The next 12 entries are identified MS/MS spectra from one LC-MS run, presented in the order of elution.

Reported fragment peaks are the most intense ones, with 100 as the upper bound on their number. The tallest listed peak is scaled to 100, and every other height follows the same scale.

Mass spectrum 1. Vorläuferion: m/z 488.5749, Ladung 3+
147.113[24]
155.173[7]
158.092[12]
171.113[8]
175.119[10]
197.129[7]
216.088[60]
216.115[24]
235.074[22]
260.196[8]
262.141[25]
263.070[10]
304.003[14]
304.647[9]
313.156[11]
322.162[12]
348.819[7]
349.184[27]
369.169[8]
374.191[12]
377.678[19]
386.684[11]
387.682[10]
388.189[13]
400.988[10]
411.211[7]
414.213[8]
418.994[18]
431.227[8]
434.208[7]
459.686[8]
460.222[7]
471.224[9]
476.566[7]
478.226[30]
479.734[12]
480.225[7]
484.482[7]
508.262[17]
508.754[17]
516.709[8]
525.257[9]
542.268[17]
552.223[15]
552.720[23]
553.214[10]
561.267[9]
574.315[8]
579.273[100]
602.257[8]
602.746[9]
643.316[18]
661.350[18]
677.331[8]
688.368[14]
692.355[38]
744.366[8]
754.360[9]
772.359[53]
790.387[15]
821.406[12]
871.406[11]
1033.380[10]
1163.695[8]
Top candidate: QREQTEITESSR
Confidence: 99%
Backbone bonds with an ion: 8 of 11
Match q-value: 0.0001
Taxon: Bos taurus
Measured neutral mass: 1462.703 Da
Matched peaks: 158.092 y1-NH3+; 175.119 y1+; 313.156 b5-H2O++; 322.162 b5++; 349.184 y3+; 377.678 b6-H2O++; 386.684 b6++; 414.213 b3+; 478.226 y4+; 542.268 b4+; 561.267 y5-H2O+; 579.273 y5+; 643.316 b5+; 692.355 y6+; 744.366 a6+; 772.359 b6+; 821.406 y7+

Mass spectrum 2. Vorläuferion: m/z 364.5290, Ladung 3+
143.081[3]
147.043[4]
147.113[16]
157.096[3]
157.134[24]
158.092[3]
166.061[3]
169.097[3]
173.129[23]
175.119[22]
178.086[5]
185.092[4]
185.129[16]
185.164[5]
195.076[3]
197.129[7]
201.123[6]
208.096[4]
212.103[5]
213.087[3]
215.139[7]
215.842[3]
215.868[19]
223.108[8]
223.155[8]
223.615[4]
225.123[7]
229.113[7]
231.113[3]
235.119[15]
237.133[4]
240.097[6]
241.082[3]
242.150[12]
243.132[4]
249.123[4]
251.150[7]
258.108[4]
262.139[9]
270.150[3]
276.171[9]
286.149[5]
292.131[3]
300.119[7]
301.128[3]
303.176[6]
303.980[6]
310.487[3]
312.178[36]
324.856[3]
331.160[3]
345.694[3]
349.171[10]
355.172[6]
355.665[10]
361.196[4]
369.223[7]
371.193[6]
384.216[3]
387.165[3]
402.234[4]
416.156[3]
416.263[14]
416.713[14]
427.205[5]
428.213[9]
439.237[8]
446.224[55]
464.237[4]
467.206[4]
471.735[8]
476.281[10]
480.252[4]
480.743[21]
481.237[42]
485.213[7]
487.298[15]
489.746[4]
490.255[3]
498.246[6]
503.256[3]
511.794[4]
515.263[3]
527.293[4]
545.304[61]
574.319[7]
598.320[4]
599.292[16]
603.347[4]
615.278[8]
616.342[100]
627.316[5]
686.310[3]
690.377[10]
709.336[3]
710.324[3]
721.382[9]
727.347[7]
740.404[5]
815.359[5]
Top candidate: IQEFKPSDK
Confidence: 99%
Backbone bonds with an ion: 8 of 8
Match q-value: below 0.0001
Taxon: Bos taurus
Measured neutral mass: 1090.565 Da
Matched peaks: 147.113 y1+; 223.615 y4++; 225.123 b2-NH3+; 242.150 b2+; 262.139 y2+; 300.119 int(PSD); 331.160 y3-H2O+; 349.171 y3+; 361.196 y6++; 371.193 b3+; 416.713 y7-H2O++; 428.213 y4-H2O+; 446.224 y4+; 480.743 y8-H2O++; 481.237 y8-NH3++; 489.746 y8++; 574.319 y5+; 721.382 y6+

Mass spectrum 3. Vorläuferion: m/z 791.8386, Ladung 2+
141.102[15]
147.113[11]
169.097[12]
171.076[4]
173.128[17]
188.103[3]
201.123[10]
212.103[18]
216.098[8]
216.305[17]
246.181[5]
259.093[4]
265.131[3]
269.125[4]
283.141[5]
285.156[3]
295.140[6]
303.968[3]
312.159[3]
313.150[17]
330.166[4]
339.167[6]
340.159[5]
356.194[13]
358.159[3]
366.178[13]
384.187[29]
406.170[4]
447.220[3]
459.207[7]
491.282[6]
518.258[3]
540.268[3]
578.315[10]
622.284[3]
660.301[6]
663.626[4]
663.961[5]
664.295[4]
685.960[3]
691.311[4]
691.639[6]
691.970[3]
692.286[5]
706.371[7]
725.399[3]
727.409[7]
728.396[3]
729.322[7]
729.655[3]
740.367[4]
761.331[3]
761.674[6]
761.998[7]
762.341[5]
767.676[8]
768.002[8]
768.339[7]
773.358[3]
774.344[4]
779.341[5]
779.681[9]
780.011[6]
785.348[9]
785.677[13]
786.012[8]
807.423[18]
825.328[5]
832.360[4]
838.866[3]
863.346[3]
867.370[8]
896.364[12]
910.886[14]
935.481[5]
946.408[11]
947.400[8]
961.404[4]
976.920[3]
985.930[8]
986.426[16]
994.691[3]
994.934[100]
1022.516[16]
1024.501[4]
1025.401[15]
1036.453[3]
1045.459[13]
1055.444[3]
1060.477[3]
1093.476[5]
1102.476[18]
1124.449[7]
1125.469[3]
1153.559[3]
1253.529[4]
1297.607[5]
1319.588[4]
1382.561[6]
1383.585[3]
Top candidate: TVEEVEAC(cam)M(ox)AGQDK
Confidence: 90%
Backbone bonds with an ion: 9 of 13
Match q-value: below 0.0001
Taxon: Bos taurus
Measured neutral mass: 1581.663 Da
Matched peaks: 147.113 y1+; 173.128 a2+; 201.123 b2+; 312.159 b3-H2O+; 330.166 b3+; 447.220 y4+; 459.207 b4+; 518.258 y5+; 540.268 b5-H2O+; 825.328 y7+; 832.360 y8-CH4SO+; 896.364 y8+; 961.404 y9-CH4SO+; 1025.401 y9+; 1060.477 y10-CH4SO+; 1253.529 y11+; 1382.561 y12+

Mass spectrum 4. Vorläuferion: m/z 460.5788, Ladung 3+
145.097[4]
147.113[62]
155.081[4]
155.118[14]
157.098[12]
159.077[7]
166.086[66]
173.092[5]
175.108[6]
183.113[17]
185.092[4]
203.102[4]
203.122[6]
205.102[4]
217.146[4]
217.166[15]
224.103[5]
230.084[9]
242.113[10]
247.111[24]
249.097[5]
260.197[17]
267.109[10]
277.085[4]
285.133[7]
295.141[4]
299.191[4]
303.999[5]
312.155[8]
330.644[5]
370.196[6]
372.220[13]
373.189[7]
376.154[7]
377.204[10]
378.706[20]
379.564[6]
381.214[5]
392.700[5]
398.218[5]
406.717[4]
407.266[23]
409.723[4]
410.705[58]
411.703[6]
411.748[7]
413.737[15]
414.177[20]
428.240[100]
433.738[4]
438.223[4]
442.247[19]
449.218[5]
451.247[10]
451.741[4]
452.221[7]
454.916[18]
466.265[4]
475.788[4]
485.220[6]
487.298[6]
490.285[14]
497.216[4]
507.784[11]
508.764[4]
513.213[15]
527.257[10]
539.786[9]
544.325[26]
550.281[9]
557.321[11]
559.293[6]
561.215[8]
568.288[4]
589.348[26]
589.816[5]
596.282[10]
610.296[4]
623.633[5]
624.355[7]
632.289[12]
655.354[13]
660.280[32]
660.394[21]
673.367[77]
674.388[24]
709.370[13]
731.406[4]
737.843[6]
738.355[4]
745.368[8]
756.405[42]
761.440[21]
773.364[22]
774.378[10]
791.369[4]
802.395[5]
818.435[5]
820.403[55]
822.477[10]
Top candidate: TTVM(ox)IGHHQLAR
Confidence: 90%
Backbone bonds with an ion: 7 of 11
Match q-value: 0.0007
Measured neutral mass: 1378.715 Da
Matched peaks: 175.108 a2+; 185.092 b2-H2O+; 203.102 b2+; 381.214 y6++; 409.723 y7++; 466.265 y8++; 487.298 y4+; 507.784 y9-CH4SO++; 539.786 y9++; 624.355 y5+; 738.355 b7-H2O+; 818.435 y7+
Likely interfering peptide: VM(ox)EHFIK, 2+, precursor 460.24. Ions: 147.113 y1+; 247.111 b2+; 260.197 y2+; 376.154 b3+; 407.266 y3+; 513.213 b4+; 544.325 y4+; 660.280 b5+; 673.367 y5+; 773.364 b6+; 820.403 y6+

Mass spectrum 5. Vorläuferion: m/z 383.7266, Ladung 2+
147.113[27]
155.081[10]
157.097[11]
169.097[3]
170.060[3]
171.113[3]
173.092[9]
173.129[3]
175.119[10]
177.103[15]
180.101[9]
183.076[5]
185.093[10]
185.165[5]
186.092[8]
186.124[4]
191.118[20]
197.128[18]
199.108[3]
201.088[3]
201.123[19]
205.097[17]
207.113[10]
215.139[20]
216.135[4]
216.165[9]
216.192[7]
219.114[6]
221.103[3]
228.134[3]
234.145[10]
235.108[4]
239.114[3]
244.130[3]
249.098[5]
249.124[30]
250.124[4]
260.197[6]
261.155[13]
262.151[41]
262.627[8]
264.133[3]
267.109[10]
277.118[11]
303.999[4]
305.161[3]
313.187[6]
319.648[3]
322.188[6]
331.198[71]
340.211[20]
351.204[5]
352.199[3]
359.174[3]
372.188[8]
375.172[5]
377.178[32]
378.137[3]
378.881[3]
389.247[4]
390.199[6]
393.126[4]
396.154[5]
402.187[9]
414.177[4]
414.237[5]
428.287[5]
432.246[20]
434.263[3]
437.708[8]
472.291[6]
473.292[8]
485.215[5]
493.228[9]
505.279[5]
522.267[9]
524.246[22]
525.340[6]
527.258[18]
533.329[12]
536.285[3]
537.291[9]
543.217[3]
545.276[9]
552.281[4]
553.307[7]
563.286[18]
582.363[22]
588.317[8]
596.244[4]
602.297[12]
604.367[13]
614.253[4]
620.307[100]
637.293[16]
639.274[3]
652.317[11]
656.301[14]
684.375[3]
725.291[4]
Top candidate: SPGPPALK
Confidence: 90%
Backbone bonds with an ion: 6 of 7
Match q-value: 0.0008
Measured neutral mass: 765.439 Da
Matched peaks: 147.113 y1+; 157.097 a2+; 185.093 b2+; 260.197 y2+; 340.211 y7++; 428.287 y4+; 525.340 y5+; 582.363 y6+
Likely interfering peptide: FGMTPSK, 2+, precursor 384.19. Ions: 205.097 b2+; 234.145 y2+; 331.198 y3+; 432.246 y4+; 563.286 y5+; 620.307 y6+

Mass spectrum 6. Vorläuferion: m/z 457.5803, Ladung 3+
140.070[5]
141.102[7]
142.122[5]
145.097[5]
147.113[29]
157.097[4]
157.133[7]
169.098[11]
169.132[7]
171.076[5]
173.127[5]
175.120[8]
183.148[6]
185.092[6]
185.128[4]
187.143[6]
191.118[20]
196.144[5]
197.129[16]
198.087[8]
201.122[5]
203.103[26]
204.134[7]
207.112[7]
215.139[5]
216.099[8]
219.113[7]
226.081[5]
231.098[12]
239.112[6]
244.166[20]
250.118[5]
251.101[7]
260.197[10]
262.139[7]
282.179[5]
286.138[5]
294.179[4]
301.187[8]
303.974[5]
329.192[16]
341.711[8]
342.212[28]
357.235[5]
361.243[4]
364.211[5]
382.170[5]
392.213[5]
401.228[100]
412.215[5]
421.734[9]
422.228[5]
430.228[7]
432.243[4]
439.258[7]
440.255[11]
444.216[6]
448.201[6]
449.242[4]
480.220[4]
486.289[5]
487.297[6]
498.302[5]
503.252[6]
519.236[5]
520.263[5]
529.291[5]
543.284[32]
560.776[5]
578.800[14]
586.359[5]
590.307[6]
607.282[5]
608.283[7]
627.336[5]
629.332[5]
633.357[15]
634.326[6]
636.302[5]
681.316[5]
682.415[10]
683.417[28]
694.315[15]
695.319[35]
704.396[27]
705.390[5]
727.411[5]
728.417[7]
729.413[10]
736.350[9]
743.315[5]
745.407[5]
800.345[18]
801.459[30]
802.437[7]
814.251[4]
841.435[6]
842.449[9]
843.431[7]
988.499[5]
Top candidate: LTAPEEQRLEGK
Confidence: 90%
Backbone bonds with an ion: 7 of 11
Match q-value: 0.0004
Taxon: Bos taurus
Measured neutral mass: 1369.719 Da
Matched peaks: 147.113 y1+; 187.143 a2+; 197.129 b2-H2O+; 204.134 y2+; 215.139 b2+; 430.228 y7++; 543.284 y9++; 578.800 y10++; 629.332 y11++; 842.449 y7-NH3+; 988.499 y8+

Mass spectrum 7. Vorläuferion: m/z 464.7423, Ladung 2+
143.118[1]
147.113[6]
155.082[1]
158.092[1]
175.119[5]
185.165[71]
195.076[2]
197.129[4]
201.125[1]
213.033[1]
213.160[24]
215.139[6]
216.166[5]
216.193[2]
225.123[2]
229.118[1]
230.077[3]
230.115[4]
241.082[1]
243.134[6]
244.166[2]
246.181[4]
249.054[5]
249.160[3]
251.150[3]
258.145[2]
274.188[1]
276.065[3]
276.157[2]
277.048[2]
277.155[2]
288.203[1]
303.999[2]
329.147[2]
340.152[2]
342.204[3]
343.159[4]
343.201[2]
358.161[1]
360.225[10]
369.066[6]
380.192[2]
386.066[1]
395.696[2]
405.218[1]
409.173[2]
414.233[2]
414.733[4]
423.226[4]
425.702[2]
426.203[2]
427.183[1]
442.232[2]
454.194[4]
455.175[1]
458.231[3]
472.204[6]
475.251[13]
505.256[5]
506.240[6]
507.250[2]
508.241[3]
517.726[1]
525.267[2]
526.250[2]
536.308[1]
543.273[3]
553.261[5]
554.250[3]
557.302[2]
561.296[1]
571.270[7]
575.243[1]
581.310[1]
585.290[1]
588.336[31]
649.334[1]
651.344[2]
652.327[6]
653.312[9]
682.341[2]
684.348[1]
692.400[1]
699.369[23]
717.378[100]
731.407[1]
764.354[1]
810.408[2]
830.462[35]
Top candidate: TQYLFEK
Confidence: 90%
Backbone bonds with an ion: 5 of 6
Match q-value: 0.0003
Taxon: Bos taurus
Measured neutral mass: 927.470 Da
Matched peaks: 147.113 y1+; 230.115 b2+; 258.145 y2-H2O+; 276.157 y2+; 405.218 y3-H2O+; 423.226 y3+; 536.308 y4+; 682.341 y5-NH3+; 699.369 y5+; 764.354 b6-H2O+; 810.408 y6-NH3+

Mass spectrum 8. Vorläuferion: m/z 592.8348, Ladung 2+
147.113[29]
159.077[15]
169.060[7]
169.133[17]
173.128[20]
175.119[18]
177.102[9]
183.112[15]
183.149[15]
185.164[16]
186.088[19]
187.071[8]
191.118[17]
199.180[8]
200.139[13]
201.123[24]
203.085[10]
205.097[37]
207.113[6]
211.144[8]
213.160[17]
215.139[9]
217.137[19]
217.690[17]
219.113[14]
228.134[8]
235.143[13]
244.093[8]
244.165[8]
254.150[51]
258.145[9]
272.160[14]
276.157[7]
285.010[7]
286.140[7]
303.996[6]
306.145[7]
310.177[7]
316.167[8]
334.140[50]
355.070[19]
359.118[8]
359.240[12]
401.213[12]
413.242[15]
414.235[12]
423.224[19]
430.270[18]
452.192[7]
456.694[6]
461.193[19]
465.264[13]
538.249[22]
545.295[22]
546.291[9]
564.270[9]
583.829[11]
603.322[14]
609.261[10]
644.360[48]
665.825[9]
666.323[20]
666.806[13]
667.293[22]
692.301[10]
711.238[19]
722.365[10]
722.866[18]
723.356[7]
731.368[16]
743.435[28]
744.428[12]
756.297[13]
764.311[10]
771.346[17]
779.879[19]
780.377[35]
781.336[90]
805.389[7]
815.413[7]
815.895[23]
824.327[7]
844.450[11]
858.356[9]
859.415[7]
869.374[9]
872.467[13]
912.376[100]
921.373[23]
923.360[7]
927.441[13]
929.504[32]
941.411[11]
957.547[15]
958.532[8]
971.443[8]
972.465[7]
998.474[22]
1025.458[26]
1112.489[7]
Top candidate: QVLIQGEEIR
Confidence: 90%
Backbone bonds with an ion: 5 of 9
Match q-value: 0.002
Taxon: Bos taurus
Measured neutral mass: 1183.655 Da
Matched peaks: 175.119 y1+; 200.139 a2+; 228.134 b2+; 546.291 y4+; 583.829 precursor-H2O++; 731.368 y6+; 844.450 y7+; 957.547 y8+

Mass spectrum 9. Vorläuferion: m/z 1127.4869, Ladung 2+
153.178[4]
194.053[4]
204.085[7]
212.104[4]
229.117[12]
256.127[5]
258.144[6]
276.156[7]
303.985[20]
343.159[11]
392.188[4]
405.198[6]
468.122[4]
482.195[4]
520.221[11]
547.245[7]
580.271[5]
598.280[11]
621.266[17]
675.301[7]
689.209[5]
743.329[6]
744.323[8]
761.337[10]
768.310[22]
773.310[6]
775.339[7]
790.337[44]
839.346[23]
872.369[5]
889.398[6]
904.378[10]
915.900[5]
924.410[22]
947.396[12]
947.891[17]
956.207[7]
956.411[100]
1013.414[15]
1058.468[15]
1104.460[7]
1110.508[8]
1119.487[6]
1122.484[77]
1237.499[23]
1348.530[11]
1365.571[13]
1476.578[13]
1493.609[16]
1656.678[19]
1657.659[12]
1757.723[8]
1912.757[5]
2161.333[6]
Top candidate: VENPGTYQQDPWAM(ox)TDEEK
Confidence: 99%
Backbone bonds with an ion: 14 of 18
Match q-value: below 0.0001
Taxon: Bos taurus
Measured neutral mass: 2252.959 Da
Matched peaks: 212.104 int(NP); 229.117 b2+; 256.127 int(PGT); 258.144 y2-H2O+; 276.156 y2+; 343.159 b3+; 405.198 y3+; 520.221 y4+; 547.245 int(PGTYQ); 580.271 b6-H2O+; 598.280 b6+; 621.266 y5+; 743.329 b7-H2O+; 744.323 b7-NH3+; 761.337 b7+; 768.310 y6+; 775.339 y7-CH4SO+; 839.346 y7+; 872.369 b8-NH3+; 889.398 b8+; 924.410 y16-CH4SO++; 947.396 y16-H2O++; 947.891 y16-NH3++; 956.411 y16++; 1013.414 y17++; 1058.468 y9-CH4SO+; 1104.460 y9-H2O+; 1122.484 y9+; 1237.499 y10+; 1348.530 y11-NH3+; 1365.571 y11+; 1476.578 y12-NH3+; 1493.609 y12+; 1656.678 y13+; 1757.723 y14+

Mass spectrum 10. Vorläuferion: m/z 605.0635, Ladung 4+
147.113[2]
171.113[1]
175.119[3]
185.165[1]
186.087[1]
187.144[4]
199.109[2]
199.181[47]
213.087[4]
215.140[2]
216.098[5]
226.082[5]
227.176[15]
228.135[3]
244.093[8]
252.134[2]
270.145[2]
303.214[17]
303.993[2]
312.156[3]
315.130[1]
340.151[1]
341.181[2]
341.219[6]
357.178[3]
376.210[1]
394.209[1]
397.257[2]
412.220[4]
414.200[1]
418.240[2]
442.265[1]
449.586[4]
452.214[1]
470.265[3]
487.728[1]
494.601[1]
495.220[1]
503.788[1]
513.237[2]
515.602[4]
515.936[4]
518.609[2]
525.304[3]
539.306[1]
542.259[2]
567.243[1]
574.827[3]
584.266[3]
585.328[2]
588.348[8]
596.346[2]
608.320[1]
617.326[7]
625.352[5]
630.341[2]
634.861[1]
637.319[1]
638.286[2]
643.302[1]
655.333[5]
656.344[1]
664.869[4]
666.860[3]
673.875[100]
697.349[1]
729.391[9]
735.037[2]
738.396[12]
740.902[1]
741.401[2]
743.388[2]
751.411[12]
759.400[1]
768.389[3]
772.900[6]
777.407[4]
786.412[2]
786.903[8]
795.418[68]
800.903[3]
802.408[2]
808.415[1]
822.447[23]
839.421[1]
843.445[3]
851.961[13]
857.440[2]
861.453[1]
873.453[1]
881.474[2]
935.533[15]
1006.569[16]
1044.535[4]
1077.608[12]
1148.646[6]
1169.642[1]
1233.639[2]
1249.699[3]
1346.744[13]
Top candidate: GGAEVQIFAPDVPQM(ox)HVIDHIK
Confidence: 90%
Backbone bonds with an ion: 12 of 21
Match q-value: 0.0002
Measured neutral mass: 2416.225 Da
Matched peaks: 147.113 y1+; 186.087 b3+; 315.130 b4+; 397.257 y3+; 414.200 b5+; 515.602 y13+++; 515.936 y13+++ iso1; 542.259 b6+; 585.328 y10-CH4SO++; 608.320 y10-H2O++; 617.326 y10++; 634.861 y11-CH4SO++; 655.333 b7+; 666.860 y11++; 740.902 y13-CH4SO++; 741.401 y13-CH4SO++ iso1; 768.389 y20+++; 772.900 y13++; 802.408 b8+; 808.415 y14++; 873.453 b9+; 1169.642 y10-CH4SO+; 1233.639 y10+

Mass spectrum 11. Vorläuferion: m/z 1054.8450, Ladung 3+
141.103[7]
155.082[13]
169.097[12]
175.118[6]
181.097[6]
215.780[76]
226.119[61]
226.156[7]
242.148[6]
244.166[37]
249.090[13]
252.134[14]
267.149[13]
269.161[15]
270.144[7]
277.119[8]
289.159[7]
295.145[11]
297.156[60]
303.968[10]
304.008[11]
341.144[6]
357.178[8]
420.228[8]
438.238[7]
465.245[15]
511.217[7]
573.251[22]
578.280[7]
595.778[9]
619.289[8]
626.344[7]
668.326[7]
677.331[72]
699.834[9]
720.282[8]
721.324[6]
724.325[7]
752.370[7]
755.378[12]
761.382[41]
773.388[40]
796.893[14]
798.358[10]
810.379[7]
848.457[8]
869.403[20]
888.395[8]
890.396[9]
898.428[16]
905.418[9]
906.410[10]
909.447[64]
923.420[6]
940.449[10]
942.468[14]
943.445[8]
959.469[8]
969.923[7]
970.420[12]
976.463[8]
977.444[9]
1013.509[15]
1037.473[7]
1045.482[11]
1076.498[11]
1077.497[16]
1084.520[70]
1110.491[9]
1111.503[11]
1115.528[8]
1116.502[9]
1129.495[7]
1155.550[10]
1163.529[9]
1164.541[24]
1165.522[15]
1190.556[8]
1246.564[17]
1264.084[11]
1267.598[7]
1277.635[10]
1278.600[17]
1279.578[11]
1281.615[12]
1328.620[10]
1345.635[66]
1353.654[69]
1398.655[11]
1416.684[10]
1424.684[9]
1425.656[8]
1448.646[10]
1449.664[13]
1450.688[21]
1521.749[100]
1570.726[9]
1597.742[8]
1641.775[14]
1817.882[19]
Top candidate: IQDVGLM(ox)PMGGMVPGAAPAPTAPEAAEEDVPK
Confidence: 90%
Backbone bonds with an ion: 14 of 31
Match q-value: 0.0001
Taxon: Bos taurus
Measured neutral mass: 3161.513 Da
Matched peaks: 141.103 int(AP-CO); 155.082 int(PG); 169.097 int(AP); 226.119 int(PGA); 226.156 y2-H2O+; 242.148 b2+; 244.166 y2+; 252.134 int(APT-H2O); 270.144 int(APT); 297.156 int(PGAA); 357.178 b3+; 438.238 b4-H2O+; 465.245 int(PGAAPA); 573.251 int(PMGGMV); 578.280 y11++; 626.344 b6+; 668.326 y13-H2O++; 677.331 y13++; 752.370 y15-H2O++; 755.378 b7-H2O+; 761.382 y15++; 773.388 b7+; 796.893 y16++; 909.447 y19++; 970.420 y9-NH3+; 1084.520 y10+; 1115.528 b11+; 1155.550 y11+; 1246.564 b12+; 1328.620 b13-NH3+; 1345.635 b13+; 1353.654 y13+; 1424.684 y14+; 1425.656 b14-NH3+; 1521.749 y15+; 1570.726 b16+; 1641.775 b17+; 1817.882 y19+

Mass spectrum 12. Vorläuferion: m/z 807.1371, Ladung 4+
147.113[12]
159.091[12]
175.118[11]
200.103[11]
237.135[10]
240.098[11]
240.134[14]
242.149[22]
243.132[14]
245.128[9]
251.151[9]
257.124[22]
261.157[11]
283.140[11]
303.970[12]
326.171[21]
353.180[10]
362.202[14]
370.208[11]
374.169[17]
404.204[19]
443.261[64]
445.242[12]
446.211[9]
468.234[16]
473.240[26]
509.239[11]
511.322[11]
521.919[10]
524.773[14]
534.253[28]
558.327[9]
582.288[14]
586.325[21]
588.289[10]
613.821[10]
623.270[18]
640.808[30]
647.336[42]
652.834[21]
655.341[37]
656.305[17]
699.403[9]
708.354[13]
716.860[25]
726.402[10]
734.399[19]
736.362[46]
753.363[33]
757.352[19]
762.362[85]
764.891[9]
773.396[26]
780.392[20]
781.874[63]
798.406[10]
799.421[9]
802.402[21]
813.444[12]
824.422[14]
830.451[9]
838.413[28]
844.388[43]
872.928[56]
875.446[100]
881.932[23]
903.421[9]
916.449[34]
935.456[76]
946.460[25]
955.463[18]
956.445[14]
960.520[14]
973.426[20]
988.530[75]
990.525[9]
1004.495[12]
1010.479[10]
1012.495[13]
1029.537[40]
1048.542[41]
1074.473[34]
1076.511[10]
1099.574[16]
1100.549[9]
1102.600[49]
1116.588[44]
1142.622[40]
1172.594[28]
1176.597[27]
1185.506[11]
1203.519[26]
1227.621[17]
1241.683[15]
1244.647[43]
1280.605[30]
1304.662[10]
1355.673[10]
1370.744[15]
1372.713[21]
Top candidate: HLQM(ox)DIHIFEPQGISFLETESTFM(ox)TNK
Confidence: 99%
Backbone bonds with an ion: 19 of 26
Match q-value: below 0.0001
Taxon: Bos taurus
Measured neutral mass: 3224.519 Da
Matched peaks: 147.113 y1+; 251.151 b2+; 261.157 y2+; 283.140 int(PQG); 362.202 y3+; 445.242 y4-CH4SO+; 446.211 b7++; 509.239 y4+; 588.289 b15+++; 640.808 b10++; 656.305 y5+; 753.363 b12++; 757.352 y6+; 780.392 y7-CH4SO+; 781.874 b13++; 838.413 b14++; 844.388 y7+; 872.928 b15-H2O++; 881.932 b15++; 946.460 b16-H2O++; 955.463 b16++; 973.426 y8+; 1004.495 b8+; 1010.479 y9-CH4SO+; 1074.473 y9+; 1185.506 y10-H2O+; 1203.519 y10+; 1280.605 b10+
Likely interfering peptide: FPEVIINFPDPAQK, 2+, precursor 807.93. Ions: 245.128 b2+; 374.169 b3+; 443.261 y4+; 473.240 b4+; 586.325 b5+; 655.341 y6+; 699.403 b6+; 802.402 y7+; 813.444 b7+; 916.449 y8+; 960.520 b8+; 1029.537 y9+; 1142.622 y10+; 1172.594 b10+; 1241.683 y11+

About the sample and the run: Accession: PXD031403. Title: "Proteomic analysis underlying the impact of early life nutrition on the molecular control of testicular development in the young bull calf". In terms of species, the sample is from Bos taurus. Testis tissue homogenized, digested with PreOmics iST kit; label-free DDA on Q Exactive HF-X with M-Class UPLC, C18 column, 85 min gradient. The protease used was trypsin. Which fragmentation method? HCD.